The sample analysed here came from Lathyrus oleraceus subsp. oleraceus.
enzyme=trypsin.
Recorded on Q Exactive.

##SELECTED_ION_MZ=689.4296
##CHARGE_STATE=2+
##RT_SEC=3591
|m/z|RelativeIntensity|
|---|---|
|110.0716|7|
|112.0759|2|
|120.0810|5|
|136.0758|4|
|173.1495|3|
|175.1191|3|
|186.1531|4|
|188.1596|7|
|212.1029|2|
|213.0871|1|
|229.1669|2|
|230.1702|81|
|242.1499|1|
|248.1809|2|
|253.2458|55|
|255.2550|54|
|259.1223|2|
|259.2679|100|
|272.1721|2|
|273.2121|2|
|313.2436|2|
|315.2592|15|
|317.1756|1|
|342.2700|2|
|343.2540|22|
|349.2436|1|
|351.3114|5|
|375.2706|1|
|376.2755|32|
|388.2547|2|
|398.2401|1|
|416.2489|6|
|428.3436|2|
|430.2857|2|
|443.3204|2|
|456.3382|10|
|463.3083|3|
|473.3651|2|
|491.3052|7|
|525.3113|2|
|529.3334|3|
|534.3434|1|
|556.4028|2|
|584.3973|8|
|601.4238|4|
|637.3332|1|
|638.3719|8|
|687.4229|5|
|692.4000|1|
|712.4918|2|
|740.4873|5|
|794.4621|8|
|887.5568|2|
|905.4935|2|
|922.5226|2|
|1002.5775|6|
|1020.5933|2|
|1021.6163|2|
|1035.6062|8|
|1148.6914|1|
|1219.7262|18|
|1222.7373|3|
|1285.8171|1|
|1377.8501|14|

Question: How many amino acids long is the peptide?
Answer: Residue count: 7.

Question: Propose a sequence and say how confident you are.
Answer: (+229.16)-LLQRFDK(+229.16) (prob. 0.90)

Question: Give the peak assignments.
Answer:
y_1 +K(+229.16): 376.2755
y_2 +D: 491.3052
y_3 +F: 638.3719
y_4 +R: 794.4621
y_5 +Q: 922.5226
y_6 +L: 1035.6062
b_1 +(+229.16)-L: 343.2540
b_2 +L: 456.3382
b_3 +Q: 584.3973
b_4 +R: 740.4873
b_5 +F: 887.5568
b_6 +D: 1002.5775
y_5-17: 905.4935
a_1: 315.2592
a_2: 428.3436
a_3: 556.4028
precursor: 1377.8501
imm(F): 120.0810
cleaved tag: 230.1702

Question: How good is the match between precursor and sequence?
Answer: The m/z calculates to 689.4346, so the error is -7.2 ppm.

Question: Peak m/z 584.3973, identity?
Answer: The ion observed at m/z 584.3973 is b_3. It represents the first 3 residues (LLQ), charge 1+.

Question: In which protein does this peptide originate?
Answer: Convicilin (CVCB, P13919, Pisum sativum), residues 223 to 229; number of other genes with the same peptide: 2.

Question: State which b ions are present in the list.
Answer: b1, b2, b3, b4, b5 and b6.